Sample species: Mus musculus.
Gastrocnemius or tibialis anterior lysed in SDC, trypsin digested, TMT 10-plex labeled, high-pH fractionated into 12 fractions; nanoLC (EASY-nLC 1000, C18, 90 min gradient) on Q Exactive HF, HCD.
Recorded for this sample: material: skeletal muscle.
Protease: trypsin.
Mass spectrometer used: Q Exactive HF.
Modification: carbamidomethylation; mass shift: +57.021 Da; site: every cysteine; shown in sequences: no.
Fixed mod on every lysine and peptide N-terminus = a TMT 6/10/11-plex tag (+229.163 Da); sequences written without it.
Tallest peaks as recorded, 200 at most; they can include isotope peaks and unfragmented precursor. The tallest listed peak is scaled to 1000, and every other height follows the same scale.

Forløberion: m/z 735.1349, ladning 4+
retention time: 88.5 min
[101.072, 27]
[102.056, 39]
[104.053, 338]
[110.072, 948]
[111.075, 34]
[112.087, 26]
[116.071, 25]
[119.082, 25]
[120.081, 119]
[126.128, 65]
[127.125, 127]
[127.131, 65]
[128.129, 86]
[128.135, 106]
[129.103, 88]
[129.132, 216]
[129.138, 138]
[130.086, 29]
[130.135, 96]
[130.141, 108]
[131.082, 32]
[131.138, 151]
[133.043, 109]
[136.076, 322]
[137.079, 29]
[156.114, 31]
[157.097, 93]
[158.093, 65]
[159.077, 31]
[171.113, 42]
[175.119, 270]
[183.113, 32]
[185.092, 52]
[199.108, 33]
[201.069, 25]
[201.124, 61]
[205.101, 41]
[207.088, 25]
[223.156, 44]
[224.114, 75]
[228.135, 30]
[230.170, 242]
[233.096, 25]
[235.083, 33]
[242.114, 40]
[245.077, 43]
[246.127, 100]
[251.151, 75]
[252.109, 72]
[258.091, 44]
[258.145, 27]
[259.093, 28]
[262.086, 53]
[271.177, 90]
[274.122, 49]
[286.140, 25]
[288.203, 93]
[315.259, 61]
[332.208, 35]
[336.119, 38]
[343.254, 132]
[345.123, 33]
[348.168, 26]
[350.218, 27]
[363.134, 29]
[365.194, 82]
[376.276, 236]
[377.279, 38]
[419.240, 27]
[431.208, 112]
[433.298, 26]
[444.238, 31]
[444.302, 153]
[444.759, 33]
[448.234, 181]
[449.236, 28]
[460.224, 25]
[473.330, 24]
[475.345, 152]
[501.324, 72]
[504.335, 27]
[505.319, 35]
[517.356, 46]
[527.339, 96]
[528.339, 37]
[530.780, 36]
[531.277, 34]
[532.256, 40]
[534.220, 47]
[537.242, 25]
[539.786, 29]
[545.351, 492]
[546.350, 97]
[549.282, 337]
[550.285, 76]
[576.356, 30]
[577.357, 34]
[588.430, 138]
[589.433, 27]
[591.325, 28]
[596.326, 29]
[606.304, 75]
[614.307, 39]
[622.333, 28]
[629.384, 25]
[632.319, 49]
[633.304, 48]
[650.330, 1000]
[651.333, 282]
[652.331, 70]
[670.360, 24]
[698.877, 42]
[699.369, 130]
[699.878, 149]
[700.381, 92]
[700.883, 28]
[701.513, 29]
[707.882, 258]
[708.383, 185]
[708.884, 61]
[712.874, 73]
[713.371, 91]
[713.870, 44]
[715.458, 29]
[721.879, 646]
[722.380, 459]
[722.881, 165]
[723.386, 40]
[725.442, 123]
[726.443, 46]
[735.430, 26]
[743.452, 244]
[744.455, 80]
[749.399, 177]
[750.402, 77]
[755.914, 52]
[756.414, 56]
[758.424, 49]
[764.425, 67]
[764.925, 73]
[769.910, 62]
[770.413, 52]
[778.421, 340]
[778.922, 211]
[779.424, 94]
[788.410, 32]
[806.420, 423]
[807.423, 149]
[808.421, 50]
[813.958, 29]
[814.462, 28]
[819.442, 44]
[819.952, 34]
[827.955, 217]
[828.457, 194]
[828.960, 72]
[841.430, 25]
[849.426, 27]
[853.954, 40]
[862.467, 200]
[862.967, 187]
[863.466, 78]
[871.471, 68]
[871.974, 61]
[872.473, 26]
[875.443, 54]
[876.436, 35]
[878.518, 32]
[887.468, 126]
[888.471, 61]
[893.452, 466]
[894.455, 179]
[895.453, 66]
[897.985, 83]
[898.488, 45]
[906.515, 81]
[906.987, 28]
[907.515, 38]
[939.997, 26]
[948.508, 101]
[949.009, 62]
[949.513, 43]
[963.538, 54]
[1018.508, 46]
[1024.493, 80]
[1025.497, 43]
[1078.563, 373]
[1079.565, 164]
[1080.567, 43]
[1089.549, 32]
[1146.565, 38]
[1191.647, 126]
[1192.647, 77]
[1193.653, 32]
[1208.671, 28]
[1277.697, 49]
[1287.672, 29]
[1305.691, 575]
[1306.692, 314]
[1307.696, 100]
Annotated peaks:
175.119: y1 +R
288.203: y2 +L
448.234: y3 +C
549.282: y4 +T
650.330: y5 +T
749.399: y6 +V
806.420: y7 +G
893.452: y8 +S
1024.493: y9 +M
343.254: b1 +L
444.302: b2 +T
545.351: b3 +T
743.452: b5 +PT
906.515: b6 +Y
963.538: b7 +G
1078.563: b8 +D
1191.647: b9 +L
1305.691: b10 +N
721.879: b11^2+ +H
778.421: b12^2+ +L
827.955: b13^2+ +V
871.471: b14^2+ +S
906.987: b15^2+ +A
158.093: y1-17
271.177: y2-17
431.208: y3-17
532.256: y4-17
632.319: y5-18
633.304: y5-17
788.410: y7-18
875.443: y8-18
527.339: b3-18
725.442: b5-18
1287.672: b10-18
712.874: b11-18^2+
713.371: b11-17^2+
769.910: b12-17^2+
819.442: b13-17^2+
862.467: b14-18^2+
897.985: b15-18^2+
948.508: b16-18^2+
315.259: a1
517.356: a3
715.458: a5
878.518: a6
1277.697: a10
129.103: int(GV-28)
131.082: int(SA-28)
157.097: int(GV)
159.077: int(SA)
171.113: int(TP-28)
183.113: int(VT-18)
199.108: int(TP)
201.124: int(VT)
205.101: int(TM-28)
223.156: int(HL-28)
224.114: int(NH-28)
228.135: int(LN)
233.096: int(TM)
246.127: int(CL-28)
251.151: int(HL)
252.109: int(NH)
258.145: int(VSA)
262.086: int(TC)
274.122: int(CL)
286.140: int(GDL)
336.119: int(YGD)
345.123: int(TTC-18)
350.218: int(HLV)
363.134: int(TTC)
365.194: int(LNH)
534.220: int(PTYGD)
104.053: M immonium
110.072: H immonium
112.087: R-17 immonium
133.043: C(cam) immonium
136.076: Y immonium
230.170: tag ion
126.128: tag reporter
127.125: tag reporter
127.131: tag reporter
128.129: tag reporter
128.135: tag reporter
129.132: tag reporter
129.138: tag reporter
130.135: tag reporter
130.141: tag reporter
131.138: tag reporter
111.075: H immonium 13C
137.079: Y immonium 13C
449.236: y3 13C
528.339: b3-18 13C
546.350: b3 13C
550.285: y4 13C
651.333: y5 13C
652.331: y5 13C2
713.870: b11-17^2+ 13C
722.380: b11^2+ 13C
722.881: b11^2+ 13C2
723.386: b11^2+ 13C3
726.443: b5-18 13C
744.455: b5 13C
750.402: y6 13C
770.413: b12-17^2+ 13C
778.922: b12^2+ 13C
779.424: b12^2+ 13C2
807.423: y7 13C
808.421: y7 13C2
828.457: b13^2+ 13C
828.960: b13^2+ 13C2
862.967: b14-18^2+ 13C
863.466: b14-18^2+ 13C2
871.974: b14^2+ 13C
872.473: b14^2+ 13C2
894.455: y8 13C
895.453: y8 13C2
898.488: b15-18^2+ 13C
907.515: b6 13C
949.009: b16-18^2+ 13C
949.513: b16-18^2+ 13C2
1025.497: y9 13C
1079.565: b8 13C
1080.567: b8 13C2
1192.647: b9 13C
1193.653: b9 13C2
1306.692: b10 13C
1307.696: b10 13C2
Suggested sequence: LTTPTYGDLNHLVSATMSGVTTCLR (99%)
Modified residues: only the fixed ones; Formula: C123[13C]4H210N33[15N]O41S2; Monoisotopic mass: 2936.4939 Da; Backbone bonds with an ion: 23 of 24; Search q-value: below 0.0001; Neutral mass: 2936.510 Da; Stretches of unproven order: P4-T5